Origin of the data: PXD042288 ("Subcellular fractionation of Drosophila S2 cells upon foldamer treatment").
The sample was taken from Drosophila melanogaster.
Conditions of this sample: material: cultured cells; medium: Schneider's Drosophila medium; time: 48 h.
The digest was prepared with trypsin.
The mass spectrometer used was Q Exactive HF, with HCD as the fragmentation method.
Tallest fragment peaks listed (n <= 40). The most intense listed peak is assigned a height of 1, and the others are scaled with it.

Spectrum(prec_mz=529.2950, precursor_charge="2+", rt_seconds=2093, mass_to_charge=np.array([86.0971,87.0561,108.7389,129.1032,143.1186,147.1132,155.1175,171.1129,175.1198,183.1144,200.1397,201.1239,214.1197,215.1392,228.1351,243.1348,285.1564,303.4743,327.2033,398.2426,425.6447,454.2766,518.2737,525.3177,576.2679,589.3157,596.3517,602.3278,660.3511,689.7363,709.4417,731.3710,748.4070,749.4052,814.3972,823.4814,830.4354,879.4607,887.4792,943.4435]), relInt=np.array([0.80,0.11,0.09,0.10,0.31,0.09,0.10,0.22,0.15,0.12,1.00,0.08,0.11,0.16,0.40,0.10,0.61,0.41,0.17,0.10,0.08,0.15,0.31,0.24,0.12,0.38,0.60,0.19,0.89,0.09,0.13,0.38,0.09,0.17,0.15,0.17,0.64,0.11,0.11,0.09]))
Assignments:
- y1, 175.1198
- y4, 518.2737
- y5, 589.3157
- y6, 660.3511
- y8, 887.4792
- b2, 171.1129
- b3, 285.1564
- b4, 398.2426
- y4-CH4SO, 454.2766
- y5-CH4SO, 525.3177
- y6-CH4SO, 596.3517
- y7-CH4SO, 709.4417
- y8-CH4SO, 823.4814
- a2, 143.1186
- internal VNI, 327.2033
- Imm-L/I, 86.0971
- Imm-N, 87.0561
Best match: AVNIAAPVM[+15.9949]R
ID confidence: 0.99
Other contenders: none
Chemical formula: C45H80N14O13S; Monoisotopic mass: 1056.5750 Da; Mass error: +0.4 ppm; Cleavages seen: 6 of 9; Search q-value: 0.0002; Species: Drosophila melanogaster; Residues whose order the peaks leave open: A1-V2, P7-M9